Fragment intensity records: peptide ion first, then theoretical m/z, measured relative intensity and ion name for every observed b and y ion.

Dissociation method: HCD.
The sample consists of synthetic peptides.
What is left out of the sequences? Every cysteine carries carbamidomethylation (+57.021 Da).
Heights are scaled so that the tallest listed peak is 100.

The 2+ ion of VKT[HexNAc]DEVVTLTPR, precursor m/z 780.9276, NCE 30
175.119	4	y1
228.171	100	b2
272.172	30	y2
373.219	35	y3
486.303	16	y4
587.351	55	y5
686.420	82	y6
785.488	62	y7
914.531	52	y8
1029.557	71	y9
1333.685	15	y10

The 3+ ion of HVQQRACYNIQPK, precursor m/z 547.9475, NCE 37
147.113	17	y1
237.135	28	b2
244.166	64	y2
325.180	2	b5(2+)
372.224	2	y3
440.714	18	b7(2+)
522.246	18	b8(2+)
579.267	100	b9(2+)
635.809	17	b10(2+)
649.353	1	b5
699.838	5	b11(2+)
703.354	11	y11(2+)
752.888	7	y12(2+)
880.421	2	b7
1043.484	2	b8
1157.527	13	b9
1270.611	3	b10

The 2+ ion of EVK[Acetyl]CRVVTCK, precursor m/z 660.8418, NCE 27
147.113	40	y1
229.118	5	b2
307.143	75	y2
399.224	14	b3
408.191	100	y3
507.260	16	y4
507.774	4	b8(2+)
546.786	61	y8(2+)
587.789	6	b9(2+)
596.320	55	y9(2+)
606.328	12	y5
715.356	5	b5
762.429	9	y6
814.424	22	b6
913.492	91	b7
922.460	40	y7
1014.540	75	b8
1092.565	30	y8
1174.571	42	b9

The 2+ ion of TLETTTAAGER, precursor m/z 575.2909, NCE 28
175.119	5	y1
215.139	100	b2
304.162	1	y2
344.182	24	b3
353.180	2	y7(2+)
361.183	14	y3
432.220	19	y4
445.229	5	b4
468.225	4	y9(2+)
503.257	18	y5
524.767	1	y10(2+)
604.305	22	y6
705.353	22	y7
806.400	38	y8
935.443	63	y9

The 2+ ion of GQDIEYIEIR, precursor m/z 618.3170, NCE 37
175.119	42	y1
186.087	69	b2
288.203	77	y2
301.114	71	b3
414.198	2	b4
417.246	22	y3
530.330	27	y4
693.393	76	y5
822.436	100	y6
935.520	42	y7
1050.547	66	y8

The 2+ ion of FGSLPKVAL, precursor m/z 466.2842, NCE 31
132.102	25	y1
203.139	14	y2
205.097	44	b2
264.181	6	y5(2+)
292.129	40	b3
430.302	7	y4
527.355	100	y5
640.439	5	y6
727.471	10	y7
729.429	8	b7
784.493	21	y8
800.466	9	b8

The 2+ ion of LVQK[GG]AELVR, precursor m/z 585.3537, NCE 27
175.119	23	y1
213.160	32	b2
274.187	12	y2
341.218	17	b3
387.271	14	y3
415.248	3	y6(2+)
479.277	85	y7(2+)
516.314	19	y4
528.812	48	y8(2+)
583.356	13	b4
587.351	55	y5
654.393	8	b5
783.436	5	b6
829.489	57	y6
896.520	5	b7
957.548	100	y7
995.588	10	b8
1056.616	3	y8

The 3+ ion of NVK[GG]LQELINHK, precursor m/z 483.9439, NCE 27
147.113	6	y1
214.119	19	b2
228.632	1	b3(2+)
256.153	3	y4(2+)
284.172	11	y2
285.174	5	b4(2+)
312.695	10	y5(2+)
349.203	2	b5(2+)
377.216	3	y6(2+)
398.215	25	y3
413.725	3	b6(2+)
441.246	6	y7(2+)
456.257	13	b3
470.267	1	b7(2+)
497.788	24	y8(2+)
511.299	46	y4
569.341	7	b4
618.857	100	y9(2+)
624.383	33	y5
652.359	1	b10(2+)
668.391	33	y10(2+)
697.399	5	b5
753.425	35	y6
826.442	10	b6
881.484	12	y7
939.526	3	b7
994.568	5	y8